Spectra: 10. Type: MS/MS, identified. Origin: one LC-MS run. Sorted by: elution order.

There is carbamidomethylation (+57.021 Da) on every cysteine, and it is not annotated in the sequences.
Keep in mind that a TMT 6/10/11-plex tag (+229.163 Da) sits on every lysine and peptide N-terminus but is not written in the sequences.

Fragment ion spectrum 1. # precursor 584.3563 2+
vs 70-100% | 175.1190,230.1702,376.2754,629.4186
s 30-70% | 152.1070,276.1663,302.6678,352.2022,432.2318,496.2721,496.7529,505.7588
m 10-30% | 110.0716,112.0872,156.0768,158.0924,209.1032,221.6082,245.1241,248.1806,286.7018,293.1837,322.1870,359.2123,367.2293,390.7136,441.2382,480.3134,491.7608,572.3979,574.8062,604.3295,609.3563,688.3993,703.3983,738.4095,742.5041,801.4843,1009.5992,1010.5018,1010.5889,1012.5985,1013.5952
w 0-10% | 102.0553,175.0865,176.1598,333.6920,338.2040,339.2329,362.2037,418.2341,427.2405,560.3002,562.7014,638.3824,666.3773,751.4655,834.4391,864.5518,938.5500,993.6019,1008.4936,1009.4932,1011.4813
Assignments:
- 175.1190: y1 +R
- 688.3993: y6
- 801.4843: y7 +L
- 367.2293: b1 +H
- 480.3134: b2 +L
- 638.3824: b4 +AS
- 751.4655: b5 +L
- 864.5518: b6 +I
- 993.6019: b7 +E
- 158.0924: y1-NH3
- 339.2329: a1
- 102.0553: imm. E
- 110.0716: imm. H
- 112.0872: imm. R-NH3
- 230.1702: intact tag
Proposed peptide: HLASLIER, confident, 99%
Modified residues: only the fixed ones; Molecular formula: C49[13C]4H91N14[15N]O14; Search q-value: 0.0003; Order not fixed by the main ion series: A3-S4

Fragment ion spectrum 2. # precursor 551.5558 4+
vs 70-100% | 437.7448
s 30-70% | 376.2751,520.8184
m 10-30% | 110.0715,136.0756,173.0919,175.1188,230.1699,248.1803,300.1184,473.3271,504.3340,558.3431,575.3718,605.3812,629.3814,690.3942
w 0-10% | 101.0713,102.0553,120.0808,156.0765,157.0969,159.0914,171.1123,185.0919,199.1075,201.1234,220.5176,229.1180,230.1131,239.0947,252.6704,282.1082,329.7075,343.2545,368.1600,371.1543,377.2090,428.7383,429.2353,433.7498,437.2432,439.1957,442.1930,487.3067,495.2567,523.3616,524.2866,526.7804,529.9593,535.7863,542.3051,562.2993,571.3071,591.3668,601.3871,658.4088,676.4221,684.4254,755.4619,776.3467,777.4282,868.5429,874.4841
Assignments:
- 376.2751: y1 +K
- 504.3340: y2 +Q
- 252.6704: y2++
- 605.3812: y3 +T
- 676.4221: y4 +A
- 343.2545: b1 +I
- 558.3431: b3 +SQ
- 629.3814: b4 +A
- 487.3067: y2-NH3
- 658.4088: y4-H2O
- 329.7075: y4-H2O++
- 601.3871: a4
- 230.1131: internal-SAA
- 442.1930: internal-PTQD
- 101.0713: imm. Q
- 102.0553: imm. E
- 230.1699: intact tag
Proposed peptide: ISQAPTQDAVESAATQK, probable, 90%
Modified residues: only the fixed ones; Molecular formula: C88[13C]8H161N23[15N]2O33; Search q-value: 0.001; Order not fixed by the main ion series: S2-Q3, P5-A13

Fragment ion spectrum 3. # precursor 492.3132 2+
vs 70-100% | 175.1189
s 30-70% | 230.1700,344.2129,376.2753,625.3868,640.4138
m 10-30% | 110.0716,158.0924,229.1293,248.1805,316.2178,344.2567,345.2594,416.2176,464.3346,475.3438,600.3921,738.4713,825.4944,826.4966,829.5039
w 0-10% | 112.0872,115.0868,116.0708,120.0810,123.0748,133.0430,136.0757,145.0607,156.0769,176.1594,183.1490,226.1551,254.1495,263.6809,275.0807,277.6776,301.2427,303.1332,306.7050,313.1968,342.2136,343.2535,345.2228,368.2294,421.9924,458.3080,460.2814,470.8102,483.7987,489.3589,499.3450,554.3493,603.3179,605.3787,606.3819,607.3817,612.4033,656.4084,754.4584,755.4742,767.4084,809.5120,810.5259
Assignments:
- 175.1189: y1 +R
- 640.4138: y6
- 344.2129: b1 +N
- 554.3493: b3 +PL
- 625.3868: b4 +A
- 738.4713: b5 +L
- 809.5120: b6 +A
- 158.0924: y1-NH3
- 229.1293: y2-NH3
- 342.2136: y3-NH3
- 607.3817: b4-H2O
- 316.2178: a1
- 483.7987: p-NH3++
- 112.0872: imm. R-NH3
- 230.1700: intact tag
Proposed peptide: NPLALAR, confident, 98%
Modified residues: only the fixed ones; Molecular formula: C41[13C]4H79N12[15N]O11; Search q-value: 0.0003; Order not fixed by the main ion series: P2-L3

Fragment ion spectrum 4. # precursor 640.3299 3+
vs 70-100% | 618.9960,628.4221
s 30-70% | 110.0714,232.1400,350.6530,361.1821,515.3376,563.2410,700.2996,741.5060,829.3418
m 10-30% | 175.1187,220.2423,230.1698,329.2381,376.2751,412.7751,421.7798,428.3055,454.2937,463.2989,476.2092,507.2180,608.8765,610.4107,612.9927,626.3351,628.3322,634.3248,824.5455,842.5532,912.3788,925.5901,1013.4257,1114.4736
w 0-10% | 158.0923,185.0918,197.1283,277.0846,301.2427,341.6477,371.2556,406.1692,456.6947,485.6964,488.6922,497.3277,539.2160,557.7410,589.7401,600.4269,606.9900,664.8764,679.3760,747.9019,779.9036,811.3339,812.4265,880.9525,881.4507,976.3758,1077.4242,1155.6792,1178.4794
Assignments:
- 175.1187: y1 +R
- 232.1400: y2 +G
- 361.1821: y3 +E
- 476.2092: y4 +D
- 563.2410: y5 +S
- 700.2996: y6 +H
- 350.6530: y6++
- 829.3418: y7 +E
- 976.3758: y8 +M[Oxidation]
- 488.6922: y8++
- 1077.4242: y9 +T
- 539.2160: y9++
- 1178.4794: y10 +T
- 589.7401: y10++
- 329.2381: b1 +V
- 428.3055: b2 +V
- 515.3376: b3 +S
- 628.4221: b4 +I
- 741.5060: b5 +L
- 842.5532: b6 +T
- 779.9036: b12++
- 158.0923: y1-NH3
- 341.6477: y6-H2O++
- 811.3339: y7-H2O
- 406.1692: y7-H2O++
- 912.3788: y8-CH4SO
- 456.6947: y8-CH4SO++
- 1013.4257: y9-CH4SO
- 507.2180: y9-CH4SO++
- 1114.4736: y10-CH4SO
- 557.7410: y10-CH4SO++
- 497.3277: b3-H2O
- 610.4107: b4-H2O
- 824.5455: b6-H2O
- 925.5901: b7-H2O
- 1155.6792: b9-CH4SO
- 301.2427: a1
- 600.4269: a4
- 618.9960: p-CH4SO+++
- 634.3248: p-H2O+++
- 277.0846: internal-M[Oxidation]E
- 110.0714: imm. H
- 230.1698: intact tag
Proposed peptide: VVSILTTM[Oxidation]EHSDEGR, confident, 99%
Modified residues: oxidation on M8; Molecular formula: C77[13C]4H136N21[15N]O29S; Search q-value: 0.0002; Order not fixed by the main ion series: none

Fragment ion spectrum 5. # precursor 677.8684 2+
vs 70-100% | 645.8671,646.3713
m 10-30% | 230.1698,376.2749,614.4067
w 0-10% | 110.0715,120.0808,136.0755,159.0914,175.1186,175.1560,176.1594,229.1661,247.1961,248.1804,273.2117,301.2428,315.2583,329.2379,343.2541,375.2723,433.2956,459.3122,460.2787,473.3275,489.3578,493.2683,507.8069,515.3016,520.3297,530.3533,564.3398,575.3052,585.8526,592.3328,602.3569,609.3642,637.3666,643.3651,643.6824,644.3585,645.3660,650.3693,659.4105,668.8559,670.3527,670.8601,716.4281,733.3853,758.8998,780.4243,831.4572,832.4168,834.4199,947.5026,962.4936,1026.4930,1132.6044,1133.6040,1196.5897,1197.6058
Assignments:
- 376.2749: y1 +K
- 780.4243: y4 +WAM[Oxidation]
- 1026.4930: y6 +MD
- 329.2379: b1 +V
- 460.2787: b2 +M
- 575.3052: b3 +D
- 832.4168: b5 +WA
- 459.3122: y2-CH4SO
- 716.4281: y4-CH4SO
- 831.4572: y5-CH4SO
- 962.4936: y6-CH4SO
- 301.2428: a1
- 645.8671: p-CH4SO++
- 668.8559: p-H2O++
- 159.0914: imm. W
- 230.1698: intact tag
- 646.3713: p-CH4SO++ isotope
Proposed peptide: VMDWAM[Oxidation]K, probable, 90%
Modified residues: oxidation on M6; Molecular formula: C55[13C]8H101N11[15N]2O15S2; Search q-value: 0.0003; Order not fixed by the main ion series: W4-A5

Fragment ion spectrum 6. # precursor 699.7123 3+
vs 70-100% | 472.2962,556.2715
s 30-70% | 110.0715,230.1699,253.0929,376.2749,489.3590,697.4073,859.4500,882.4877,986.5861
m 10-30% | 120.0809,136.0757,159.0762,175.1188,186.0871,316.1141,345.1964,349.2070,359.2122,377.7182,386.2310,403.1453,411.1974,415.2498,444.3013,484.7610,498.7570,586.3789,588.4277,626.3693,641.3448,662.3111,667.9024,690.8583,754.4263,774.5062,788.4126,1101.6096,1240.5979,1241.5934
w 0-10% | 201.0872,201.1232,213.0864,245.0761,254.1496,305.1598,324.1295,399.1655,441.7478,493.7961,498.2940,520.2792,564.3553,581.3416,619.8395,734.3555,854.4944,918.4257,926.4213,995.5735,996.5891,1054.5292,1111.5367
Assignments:
- 376.2749: y1 +K
- 489.3590: y2 +L
- 588.4277: y3 +V
- 774.5062: y4 +W
- 986.5861: y6 +PD
- 493.7961: y6++
- 1101.6096: y7 +D
- 619.8395: y8++ +H
- 415.2498: b2 +AN
- 641.3448: b4 +PE
- 788.4126: b5 +F
- 859.4500: b6 +A
- 498.7570: b7++ +H
- 1111.5367: b8 +D
- 556.2715: b8++
- 662.3111: b10++ +PD
- 213.0864: internal-DP
- 253.0929: internal-HD
- 324.1295: internal-AHD
- 399.1655: internal-PDW
- 110.0715: imm. H
- 120.0809: imm. F
- 230.1699: intact tag
Proposed peptide: ANPEFAHDPDWVLK, confident, 99%
Modified residues: only the fixed ones; Molecular formula: C92[13C]8H147N21[15N]2O26; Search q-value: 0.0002; Order not fixed by the main ion series: A1-N2, P3-E4, P9-D10

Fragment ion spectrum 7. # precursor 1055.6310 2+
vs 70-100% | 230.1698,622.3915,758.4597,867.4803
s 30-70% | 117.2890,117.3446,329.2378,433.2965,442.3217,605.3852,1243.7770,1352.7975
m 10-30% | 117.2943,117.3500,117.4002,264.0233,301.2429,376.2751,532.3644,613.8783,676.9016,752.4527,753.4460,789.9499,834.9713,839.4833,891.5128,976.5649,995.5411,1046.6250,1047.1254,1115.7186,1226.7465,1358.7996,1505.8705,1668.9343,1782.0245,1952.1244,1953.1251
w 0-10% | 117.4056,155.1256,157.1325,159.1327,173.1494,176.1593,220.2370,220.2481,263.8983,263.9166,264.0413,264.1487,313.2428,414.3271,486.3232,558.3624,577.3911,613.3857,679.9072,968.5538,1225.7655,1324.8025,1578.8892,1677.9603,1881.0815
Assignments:
- 376.2751: y1 +K
- 433.2965: y2 +G
- 532.3644: y3 +V
- 758.4597: y5 +PE
- 1115.7186: y6 +K
- 558.3624: y6++
- 1243.7770: y7 +Q
- 622.3915: y7++
- 1358.7996: y8 +D
- 679.9072: y8++
- 1505.8705: y9 +F
- 753.4460: y9++
- 1668.9343: y10 +Y
- 834.9713: y10++
- 1782.0245: y11 +L
- 891.5128: y11++
- 329.2378: b1 +V
- 442.3217: b2 +L
- 605.3852: b3 +Y
- 752.4527: b4 +F
- 867.4803: b5 +D
- 995.5411: b6 +Q
- 1352.7975: b7 +K
- 676.9016: b7++
- 1578.8892: b9 +PE
- 789.9499: b9++
- 1677.9603: b10 +V
- 839.4833: b10++
- 1225.7655: y7-H2O
- 1226.7465: y7-NH3
- 613.3857: y7-H2O++
- 613.8783: y7-NH3++
- 301.2429: a1
- 414.3271: a2
- 577.3911: a3
- 1324.8025: a7
- 1046.6250: p-H2O++
- 486.3232: internal-QK
- 230.1698: intact tag
- 1047.1254: p-H2O++ isotope
Proposed peptide: VLYFDQKPEVGK, confident, 99%
Modified residues: only the fixed ones; Molecular formula: C91[13C]12H163N18[15N]3O25; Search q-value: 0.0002; Order not fixed by the main ion series: P8-E9

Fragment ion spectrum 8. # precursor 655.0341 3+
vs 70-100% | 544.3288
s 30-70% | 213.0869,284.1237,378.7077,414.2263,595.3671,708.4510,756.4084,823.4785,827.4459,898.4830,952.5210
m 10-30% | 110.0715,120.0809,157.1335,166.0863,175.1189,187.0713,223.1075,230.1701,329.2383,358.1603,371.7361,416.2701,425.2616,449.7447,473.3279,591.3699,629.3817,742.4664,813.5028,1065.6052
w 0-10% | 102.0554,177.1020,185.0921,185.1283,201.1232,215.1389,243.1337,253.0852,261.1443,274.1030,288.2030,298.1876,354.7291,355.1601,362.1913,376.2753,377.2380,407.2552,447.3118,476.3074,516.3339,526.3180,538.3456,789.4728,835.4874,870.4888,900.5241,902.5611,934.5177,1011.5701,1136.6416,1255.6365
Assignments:
- 175.1189: y1 +R
- 288.2030: y2 +I
- 425.2616: y3 +H
- 538.3456: y4 +I
- 595.3671: y5 +G
- 298.1876: y5++
- 708.4510: y6 +I
- 354.7291: y6++
- 823.4785: y7 +D
- 952.5210: y8 +E
- 1065.6052: y9 +I
- 1136.6416: y10 +A
- 329.2383: b1 +V
- 416.2701: b2 +S
- 544.3288: b3 +Q
- 756.4084: b5 +PD
- 827.4459: b6 +A
- 898.4830: b7 +A
- 1011.5701: b8 +I
- 1255.6365: b10 +ED
- 934.5177: y8-H2O
- 526.3180: b3-H2O
- 516.3339: a3
- 870.4888: a7
- 157.1335: internal-AI-CO
- 185.0921: internal-PD-CO
- 185.1283: internal-AI
- 187.0713: internal-DA
- 213.0869: internal-PD
- 215.1389: internal-IE-CO
- 243.1337: internal-IE
- 284.1237: internal-PDA
- 355.1601: internal-PDAA
- 358.1603: internal-IED
- 102.0554: imm. E
- 110.0715: imm. H
- 230.1701: intact tag
Proposed peptide: VSQPDAAIEDIGIHIR, confident, 99%
Modified residues: only the fixed ones; Molecular formula: C83[13C]4H144N23[15N]O27; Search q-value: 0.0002; Order not fixed by the main ion series: P4-D5

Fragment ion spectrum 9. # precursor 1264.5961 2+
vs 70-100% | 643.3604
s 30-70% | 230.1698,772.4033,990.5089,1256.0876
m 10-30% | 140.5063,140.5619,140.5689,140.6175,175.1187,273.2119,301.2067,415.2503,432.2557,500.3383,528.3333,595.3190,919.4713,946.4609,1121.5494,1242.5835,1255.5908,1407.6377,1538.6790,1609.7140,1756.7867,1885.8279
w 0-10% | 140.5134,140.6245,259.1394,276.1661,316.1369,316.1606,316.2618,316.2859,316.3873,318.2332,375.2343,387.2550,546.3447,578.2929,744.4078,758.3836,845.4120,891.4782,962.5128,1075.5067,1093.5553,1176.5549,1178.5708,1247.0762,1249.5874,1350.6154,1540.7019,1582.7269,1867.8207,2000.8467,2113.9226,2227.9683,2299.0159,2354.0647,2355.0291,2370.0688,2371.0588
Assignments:
- 175.1187: y1 +R
- 276.1661: y2 +T
- 375.2343: y3 +V
- 432.2557: y4 +G
- 595.3190: y5 +Y
- 758.3836: y6 +Y
- 845.4120: y7 +S
- 946.4609: y8 +T
- 1075.5067: y9 +E
- 1176.5549: y10 +T
- 1350.6154: y12 +SS
- 1407.6377: y13 +G
- 1538.6790: y14 +M
- 1609.7140: y15 +A
- 1756.7867: y16 +F
- 1885.8279: y17 +E
- 2000.8467: y18 +D
- 2113.9226: y19 +L
- 2227.9683: y20 +N
- 301.2067: b1 +A
- 415.2503: b2 +N
- 528.3333: b3 +L
- 643.3604: b4 +D
- 772.4033: b5 +E
- 919.4713: b6 +F
- 990.5089: b7 +A
- 1121.5494: b8 +M
- 1178.5708: b9 +G
- 1582.7269: b13
- 2354.0647: b20
- 259.1394: y2-NH3
- 578.2929: y5-NH3
- 1867.8207: y17-H2O
- 273.2119: a1
- 387.2550: a2
- 500.3383: a3
- 744.4078: a5
- 891.4782: a6
- 962.5128: a7
- 1093.5553: a8
- 1255.5908: p-H2O++
- 1256.0876: p-NH3++
- 230.1698: intact tag
Proposed peptide: ANLDEFAMGSSTETSYYGVTR, confident, 99%
Modified residues: only the fixed ones; Molecular formula: C106[13C]4H167N26[15N]O39S; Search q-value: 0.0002; Order not fixed by the main ion series: none

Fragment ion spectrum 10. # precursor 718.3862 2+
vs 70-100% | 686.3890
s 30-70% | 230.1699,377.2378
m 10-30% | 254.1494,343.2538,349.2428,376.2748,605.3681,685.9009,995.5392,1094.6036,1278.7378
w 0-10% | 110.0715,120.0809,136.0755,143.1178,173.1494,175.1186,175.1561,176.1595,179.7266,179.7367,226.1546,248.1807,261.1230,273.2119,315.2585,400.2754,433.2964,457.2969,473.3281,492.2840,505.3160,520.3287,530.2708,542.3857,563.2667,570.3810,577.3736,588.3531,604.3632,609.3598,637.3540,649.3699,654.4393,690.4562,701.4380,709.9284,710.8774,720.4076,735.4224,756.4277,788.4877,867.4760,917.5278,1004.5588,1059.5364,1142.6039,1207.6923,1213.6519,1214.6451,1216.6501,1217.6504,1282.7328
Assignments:
- 376.2748: y1 +K
- 505.3160: y2 +E
- 1059.5364: y6
- 530.2708: y6++
- 377.2378: b1 +F
- 637.3540: b3 +PY
- 588.3531: y3-CH4SO
- 735.4224: y4-CH4SO
- 995.5392: y6-CH4SO
- 349.2428: a1
- 609.3598: a3
- 686.3890: p-CH4SO++
- 120.0809: imm. F
- 136.0755: imm. Y
- 230.1699: intact tag
Proposed peptide: FPYFM[Oxidation]EK, probable, 95%
Modified residues: oxidation on M5; Molecular formula: C64[13C]8H104N10[15N]2O16S; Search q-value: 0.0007; Order not fixed by the main ion series: P2-Y3, F4-M5
Further peaks fit a co-eluting peptide: IGGLFAESGK (2+), giving b2 400.2754, y2 433.2964, b3 457.2969, y3 520.3287, b4 570.3810, y4 649.3699, y5 720.4076, b6 788.4877, y6 867.4760, b7 917.5278, b8 1004.5588, y9 1094.6036

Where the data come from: Sample: Oceanidesulfovibrio marinus. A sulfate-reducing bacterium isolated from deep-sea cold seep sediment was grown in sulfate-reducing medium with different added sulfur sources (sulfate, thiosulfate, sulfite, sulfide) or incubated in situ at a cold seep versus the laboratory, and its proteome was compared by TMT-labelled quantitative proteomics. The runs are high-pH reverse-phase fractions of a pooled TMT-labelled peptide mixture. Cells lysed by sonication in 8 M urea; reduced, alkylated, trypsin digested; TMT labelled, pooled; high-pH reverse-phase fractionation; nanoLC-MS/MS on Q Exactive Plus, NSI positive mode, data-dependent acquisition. The sample: run type: fraction series; strain: CS1; material: cells. Enzyme: trypsin. The instrument in this experiment was Q Exactive Plus; ions were fragmented by HCD.